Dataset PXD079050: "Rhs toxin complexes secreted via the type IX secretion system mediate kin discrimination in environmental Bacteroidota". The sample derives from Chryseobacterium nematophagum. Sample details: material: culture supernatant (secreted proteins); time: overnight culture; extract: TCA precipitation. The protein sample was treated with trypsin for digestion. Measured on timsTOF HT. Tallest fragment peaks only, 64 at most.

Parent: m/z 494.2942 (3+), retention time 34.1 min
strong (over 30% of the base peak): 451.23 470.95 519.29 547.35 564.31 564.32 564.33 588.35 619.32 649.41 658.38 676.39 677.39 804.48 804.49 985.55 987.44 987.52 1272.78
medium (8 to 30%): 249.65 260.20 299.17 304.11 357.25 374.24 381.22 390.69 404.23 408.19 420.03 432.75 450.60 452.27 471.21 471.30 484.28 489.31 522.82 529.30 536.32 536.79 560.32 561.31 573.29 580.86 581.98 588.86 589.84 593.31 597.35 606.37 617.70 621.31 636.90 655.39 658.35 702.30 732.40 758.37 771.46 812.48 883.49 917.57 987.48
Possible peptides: {"AHLEIIKESSLLK": 0.99}
Modified residues: none
Calculated monoisotopic mass: 1479.8661 Da
Precursor mass error: -3.6 ppm
Share of listed intensity explained: 35%
Bond coverage: 7 of 12
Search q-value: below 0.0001
From protein: GMP synthase [glutamine-hydrolyzing] (guaA, A0A3M7LCH9)
Organism: Chryseobacterium nematophagum
Measured neutral mass: 1479.861 Da
Residues the ladder does not order: A1-H2, L3-E4, S9-L11, L12-K13
Interpreted peaks:
260.20	y2+
547.35	y5+
676.39	y6+
804.48	y7+
917.57	y8+
1272.78	y11+
636.90	y11++
451.23	b4+
564.32	b5+
677.39	b6+
658.38	y6-H2O+
536.32	a5+
649.41	a6+
304.11	internal ESS